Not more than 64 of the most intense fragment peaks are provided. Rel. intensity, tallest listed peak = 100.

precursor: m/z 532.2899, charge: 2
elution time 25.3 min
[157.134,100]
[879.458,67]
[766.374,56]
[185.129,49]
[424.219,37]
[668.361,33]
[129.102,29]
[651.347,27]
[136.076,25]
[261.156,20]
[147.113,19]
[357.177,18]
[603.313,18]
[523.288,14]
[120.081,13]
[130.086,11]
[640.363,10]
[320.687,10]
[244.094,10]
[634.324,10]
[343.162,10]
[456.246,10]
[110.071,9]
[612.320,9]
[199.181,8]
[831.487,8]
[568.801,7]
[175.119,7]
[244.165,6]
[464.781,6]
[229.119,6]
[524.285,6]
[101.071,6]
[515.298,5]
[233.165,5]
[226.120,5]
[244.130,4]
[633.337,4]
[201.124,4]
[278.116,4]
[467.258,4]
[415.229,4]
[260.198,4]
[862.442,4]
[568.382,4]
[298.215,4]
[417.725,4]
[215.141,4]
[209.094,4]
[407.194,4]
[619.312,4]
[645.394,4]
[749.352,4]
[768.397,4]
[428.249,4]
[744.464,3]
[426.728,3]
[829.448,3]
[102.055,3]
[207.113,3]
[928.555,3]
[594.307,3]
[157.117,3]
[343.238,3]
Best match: ALLDQVYNK (strong, 90%)
Molecular formula: C48H78N12O15; Theoretical neutral mass: 1062.5710 Da; Explained intensity: 71%; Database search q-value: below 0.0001; Organism: Cellulophaga lytica; Order not fixed by the main ion series: A1-L2
Peak identities: 147.113 (y(1) +K), 261.156 (y(2) +N), 424.219 (y(3) +Y), 523.288 (y(4) +V), 651.347 (y(5) +Q), 766.374 (y(6) +D), 879.458 (y(7) +L), 185.129 (b(2) +AL), 298.215 (b(3) +L), 640.363 (b(6) +DQV), 129.102 (y(1)-H2O), 130.086 (y(1)-NH3), 244.130 (y(2)-NH3), 407.194 (y(3)-NH3), 634.324 (y(5)-NH3), 749.352 (y(6)-NH3), 157.134 (a(2)), 201.124 (internal LD-CO), 229.119 (internal LD), 244.094 (internal DQ), 278.116 (internal YN), 343.162 (internal DQV), 357.177 (internal LDQ), 456.246 (internal LDQV), 101.071 (imm(Q)), 136.076 (imm(Y))

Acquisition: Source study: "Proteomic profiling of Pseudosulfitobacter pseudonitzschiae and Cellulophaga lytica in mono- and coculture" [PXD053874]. The study's record names Cellulophaga lytica and Pseudosulfitobacter pseudonitzschiae. The sample: material: cells from agar colonies; medium: RMAR agar (1.2% agar). Protease for the digest: trypsin. MS2 spectra: HCD, acquired on Orbitrap Exploris 480.